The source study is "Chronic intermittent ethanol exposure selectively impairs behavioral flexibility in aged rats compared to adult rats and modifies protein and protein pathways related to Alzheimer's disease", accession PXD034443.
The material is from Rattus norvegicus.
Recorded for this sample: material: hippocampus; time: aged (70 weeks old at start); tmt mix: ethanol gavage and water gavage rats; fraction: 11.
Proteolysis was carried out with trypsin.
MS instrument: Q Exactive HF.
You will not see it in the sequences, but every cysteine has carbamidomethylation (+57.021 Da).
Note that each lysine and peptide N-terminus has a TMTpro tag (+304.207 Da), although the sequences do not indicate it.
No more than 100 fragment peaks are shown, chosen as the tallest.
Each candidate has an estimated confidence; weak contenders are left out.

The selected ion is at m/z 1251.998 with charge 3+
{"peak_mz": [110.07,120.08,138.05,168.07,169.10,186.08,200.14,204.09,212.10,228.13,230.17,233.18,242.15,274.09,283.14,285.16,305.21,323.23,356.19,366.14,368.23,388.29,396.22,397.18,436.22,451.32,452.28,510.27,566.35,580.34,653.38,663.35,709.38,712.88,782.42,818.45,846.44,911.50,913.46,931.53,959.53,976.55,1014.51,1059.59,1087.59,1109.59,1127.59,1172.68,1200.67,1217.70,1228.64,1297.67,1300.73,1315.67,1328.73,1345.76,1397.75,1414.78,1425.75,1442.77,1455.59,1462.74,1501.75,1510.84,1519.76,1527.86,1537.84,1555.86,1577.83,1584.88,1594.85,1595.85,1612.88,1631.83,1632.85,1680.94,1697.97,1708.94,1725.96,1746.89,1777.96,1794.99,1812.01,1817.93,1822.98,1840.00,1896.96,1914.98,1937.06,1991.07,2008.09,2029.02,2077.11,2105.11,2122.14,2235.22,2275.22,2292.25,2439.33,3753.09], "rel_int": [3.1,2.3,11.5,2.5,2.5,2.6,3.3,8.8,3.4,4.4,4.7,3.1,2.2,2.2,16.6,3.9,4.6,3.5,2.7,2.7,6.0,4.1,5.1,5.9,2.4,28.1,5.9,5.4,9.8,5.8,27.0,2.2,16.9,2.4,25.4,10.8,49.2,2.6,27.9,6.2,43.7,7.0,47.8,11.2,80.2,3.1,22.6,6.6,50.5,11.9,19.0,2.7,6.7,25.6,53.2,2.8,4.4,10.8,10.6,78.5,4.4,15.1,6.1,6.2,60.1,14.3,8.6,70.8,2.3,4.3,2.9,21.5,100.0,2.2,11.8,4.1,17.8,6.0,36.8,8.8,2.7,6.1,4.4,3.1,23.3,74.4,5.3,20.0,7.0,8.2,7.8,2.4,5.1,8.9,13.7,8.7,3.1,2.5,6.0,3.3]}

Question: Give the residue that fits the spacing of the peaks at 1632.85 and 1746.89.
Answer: Peak-to-peak difference 114.04; matches asparagine (N), residue mass 114.04.

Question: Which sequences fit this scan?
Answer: FQEHLQLQNLGINPANIGFSTLTMESDK [0.99]

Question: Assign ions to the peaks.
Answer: b11 = 1612.88 | b6 = 1087.59 | b9 = 1442.77 | b13 = 1840.00 | b10 = 1555.86 | y11 = 1519.76 | b8 = 1328.73 | b7 = 1200.67 | b4 = 846.44 | y6 = 1014.51 | b5 = 959.53 | b12 = 1725.96 | y1 = 451.32 | y5 = 913.46 | y3 = 653.38 | y9 = 1315.67 | y4 = 782.42 | b13-NH3 = 1822.98 | y7 = 1127.59 | b11-NH3 = 1595.85 | y15 = 1914.98 | y8 = 1228.64 | a12 = 1697.97 | b3 = 709.38 | internal NPA = 283.14 | y10 = 1462.74 | a10 = 1527.86 | b16 = 2122.14 | y12 = 1632.85 | a6 = 1059.59 | a9 = 1414.78 | a4 = 818.45 | b9-NH3 = 1425.75 | y2 = 566.35 | b16-NH3 = 2105.11 | y13 = 1746.89 | b17 = 2235.22 | b10-H2O = 1537.84 | b15-NH3 = 1991.07 | b15 = 2008.09 | b14 = 1937.06 | a8 = 1300.73 | a7 = 1172.68 | a5 = 931.53 | y11-H2O = 1501.75 | b12-NH3 = 1708.94 | internal NPAN = 397.18 | b1 = 452.28 | b2 = 580.34 | y15-H2O = 1896.96 | internal INPA = 396.22 | whole tag = 305.21 | internal NL = 228.13 | a13 = 1812.01 | a11 = 1584.88 | internal NLG = 285.16 | internal NP = 212.10 | internal NL-CO = 200.14 | imm(H) = 110.07 | y14 = 1817.93 | b18-NH3 = 2275.22 | y7-H2O = 1109.59 | internal LQN = 356.19 | y9-H2O = 1297.67 | b13-H2O++ = 911.50 | internal PA = 169.10 | b18 = 2292.25 | y16 = 2029.02 | b9-H2O++ = 712.88 | imm(F) = 120.08 | internal LQ = 242.15

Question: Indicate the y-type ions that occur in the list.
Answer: y1, y2, y3, y4, y5, y6, y7, y8, y9, y10, y11, y12, y13, y14, y15 and y16.

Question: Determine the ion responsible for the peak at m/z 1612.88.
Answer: m/z: 1612.88 | Ion: b11 | Description: the first 11 residues (FQEHLQLQNLG), charge 1+